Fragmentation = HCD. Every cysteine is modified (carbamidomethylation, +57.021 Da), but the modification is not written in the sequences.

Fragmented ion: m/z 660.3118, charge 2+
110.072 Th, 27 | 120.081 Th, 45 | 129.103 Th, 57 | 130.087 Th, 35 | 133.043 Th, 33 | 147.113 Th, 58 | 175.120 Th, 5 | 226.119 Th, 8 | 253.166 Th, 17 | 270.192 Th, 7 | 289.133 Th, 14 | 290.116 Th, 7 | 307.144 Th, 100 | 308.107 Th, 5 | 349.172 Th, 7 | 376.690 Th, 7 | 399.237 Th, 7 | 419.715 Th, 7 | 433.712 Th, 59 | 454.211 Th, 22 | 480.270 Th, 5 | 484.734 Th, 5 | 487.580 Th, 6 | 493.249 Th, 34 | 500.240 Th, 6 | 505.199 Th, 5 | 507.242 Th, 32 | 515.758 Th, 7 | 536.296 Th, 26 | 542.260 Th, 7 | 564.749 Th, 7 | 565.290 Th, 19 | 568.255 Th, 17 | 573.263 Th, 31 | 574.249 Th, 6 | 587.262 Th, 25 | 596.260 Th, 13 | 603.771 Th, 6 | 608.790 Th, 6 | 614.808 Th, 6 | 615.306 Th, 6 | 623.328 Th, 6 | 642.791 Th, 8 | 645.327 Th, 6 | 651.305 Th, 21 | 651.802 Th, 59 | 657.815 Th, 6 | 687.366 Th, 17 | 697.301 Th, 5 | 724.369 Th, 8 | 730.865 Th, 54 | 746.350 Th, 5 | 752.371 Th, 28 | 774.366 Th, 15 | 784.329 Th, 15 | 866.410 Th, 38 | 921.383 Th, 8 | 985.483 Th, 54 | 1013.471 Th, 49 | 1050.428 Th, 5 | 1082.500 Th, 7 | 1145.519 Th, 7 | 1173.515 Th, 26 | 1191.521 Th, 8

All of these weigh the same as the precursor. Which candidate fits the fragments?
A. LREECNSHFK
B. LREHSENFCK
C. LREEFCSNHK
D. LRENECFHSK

The answer is B, LREHSENFCK. Matched b and y fragment ions: 8 for A, 21 for B, 8 for C and 8 for D.

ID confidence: 99%
Labelled peaks: 147.11 is y1; 307.14 is y2; 454.21 is y3; 568.26 is y4; 697.30 is y5; 784.33 is y6; 921.38 is y7; 1050.43 is y8; 603.77 is y9(2+); 270.19 is b2; 399.24 is b3; 536.30 is b4; 623.33 is b5; 752.37 is b6; 376.69 is b6(2+); 866.41 is b7; 433.71 is b7(2+); 1013.47 is b8; 507.24 is b8(2+); 1173.52 is b9; 587.26 is b9(2+); 129.10 is y1-18; 130.09 is y1-17; 289.13 is y2-18; 290.12 is y2-17; 253.17 is b2-17; 985.48 is a8; 1145.52 is a9; 651.31 is precursor-18(2+); 651.80 is precursor-17(2+); 308.11 is int. FC; 110.07 is imm H; 120.08 is imm F; 133.04 is imm C(cam)